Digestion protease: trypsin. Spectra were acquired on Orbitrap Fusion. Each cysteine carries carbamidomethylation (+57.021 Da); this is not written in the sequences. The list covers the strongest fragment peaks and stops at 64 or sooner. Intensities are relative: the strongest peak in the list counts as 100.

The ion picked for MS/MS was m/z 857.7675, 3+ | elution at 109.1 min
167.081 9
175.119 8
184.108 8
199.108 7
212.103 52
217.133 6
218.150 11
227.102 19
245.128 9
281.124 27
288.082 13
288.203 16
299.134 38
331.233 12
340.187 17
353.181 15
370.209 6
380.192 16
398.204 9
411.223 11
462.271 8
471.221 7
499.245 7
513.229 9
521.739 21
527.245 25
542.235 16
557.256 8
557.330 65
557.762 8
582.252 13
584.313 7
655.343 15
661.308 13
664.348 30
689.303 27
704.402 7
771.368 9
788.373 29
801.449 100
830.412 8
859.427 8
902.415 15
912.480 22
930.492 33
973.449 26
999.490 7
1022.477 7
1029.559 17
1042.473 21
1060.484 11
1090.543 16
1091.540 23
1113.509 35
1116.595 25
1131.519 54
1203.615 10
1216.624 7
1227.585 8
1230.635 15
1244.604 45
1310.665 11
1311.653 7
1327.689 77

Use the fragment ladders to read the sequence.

At charge 3+, a precursor m/z of 857.7675 gives a neutral mass of 2570.281 Da.

Take water plus a proton (19.018) as the start and read the y series from the C-terminus:
y2 218.150: +199.132 = a gap, perhaps A + K
y3 331.233: +113.083 = L/I
y5 557.330: +226.097 = a gap, perhaps E + P
y6 704.402: +147.072 = F
y7 801.449: +97.047 = P
y8 930.492: +129.043 = E
y9 1029.559: +99.067 = V
y10 1116.595: +87.036 = S
y11 1230.635: +114.040 = N
y12 1327.689: +97.054 = P
From the last y ion up to MH+: 1243.60 = residues left unassigned

The b ions, taken from the N-terminus, build up from a proton (1.007):
b(n) 542.235: +541.228 = residues left unassigned
b(n) 689.303: +147.068 = F
b(n) 788.373: +99.070 = V
b(n) 902.415: +114.042 = N
b(n) 973.449: +71.034 = A
b(n) 1060.484: +87.035 = S
b(n) 1131.519: +71.035 = A
b(n) 1244.604: +113.085 = L/I

Combined: {541.228}FVNASALPNSVEPF{226.097}L{199.132}. These steps give only the mass of each gap. Leu and Ile weigh the same, so both are written L.

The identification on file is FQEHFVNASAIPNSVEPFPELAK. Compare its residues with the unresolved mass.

541.228 Da is FQEH, whose residues add up to 541.228.
226.097 Da is PE, whose residues add up to 226.095.
199.132 Da is AK, whose residues add up to 199.132.
Its calculated mass is 2570.281 Da, and the precursor gives 2570.281.

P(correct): 99%
Assigned peaks: 801.449 (y7), 1327.689 (y12), 557.330 (y5), 1131.519 (b10), 212.103 (internal PN), 1244.604 (b11), 299.134 (internal PNS), 1113.509 (b10-H2O), 930.492 (y8), 664.348 (y12++), 788.373 (b6), 281.124 (internal PNS-H2O), 689.303 (b5), 973.449 (b8), 1116.595 (y10), 527.245 (internal PNSVE), 912.480 (y8-H2O), 1042.473 (b9-H2O), 521.739 (b9-H2O++), 227.102 (internal EP), 340.187 (internal PEL), 1029.559 (y9), 542.235 (b4), 1230.635 (y11), 655.343 (y12-H2O++), 902.415 (b7), 661.308 (a5), 331.233 (y3), 411.223 (internal PELA), 1310.665 (y12-NH3), 218.150 (y2), 1060.484 (b9), 1203.615 (y22-H2O++), 398.204 (internal PNSV), 245.128 (internal PF), 557.762 (b10-H2O++ 13C), 184.108 (internal PN-CO), 1227.585 (b11-NH3), 557.256 (b10-H2O++), 471.221 (internal EPFP), 199.108 (internal EP-CO), 704.402 (y6), 217.133 (internal PF-CO)